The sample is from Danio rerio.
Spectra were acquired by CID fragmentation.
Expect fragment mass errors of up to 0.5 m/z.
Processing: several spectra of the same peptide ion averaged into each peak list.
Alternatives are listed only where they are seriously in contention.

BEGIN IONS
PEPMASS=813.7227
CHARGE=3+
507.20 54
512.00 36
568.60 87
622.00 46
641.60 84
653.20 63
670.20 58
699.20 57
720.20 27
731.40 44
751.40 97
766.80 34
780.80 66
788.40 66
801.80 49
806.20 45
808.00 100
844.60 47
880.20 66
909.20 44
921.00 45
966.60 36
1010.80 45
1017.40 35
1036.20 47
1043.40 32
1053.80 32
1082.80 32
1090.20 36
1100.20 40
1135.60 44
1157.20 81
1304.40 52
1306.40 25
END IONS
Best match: VLRPPGGGSSNIFGGYEEDSSASR (near certain, 99%)
PTMs: none
Molecular formula: C103H159N31O38
Calculated monoisotopic mass: 2438.1462 Da
Matched intensity: 65%
Residues whose order the peaks leave open: V1-R3, P4-S10, N11-I12, A22-R24
Fragment assignments: 751.40 = y7, 568.60 = b12²⁺, 641.60 = b13²⁺, 1157.20 = y11, 780.80 = y23³⁺ or b16²⁺, 880.20 = y8, 653.20 = y12²⁺, 670.20 = b14²⁺, 699.20 = b15²⁺, 507.20 = y5, 1304.40 = y12, 1036.20 = y21²⁺, 622.00 = y6, 1010.80 = b20²⁺, 1135.60 = b12, 909.20 = b18²⁺, 1100.20 = y10, 766.80 = y14²⁺, 1053.80 = b21²⁺, 1043.40 = y9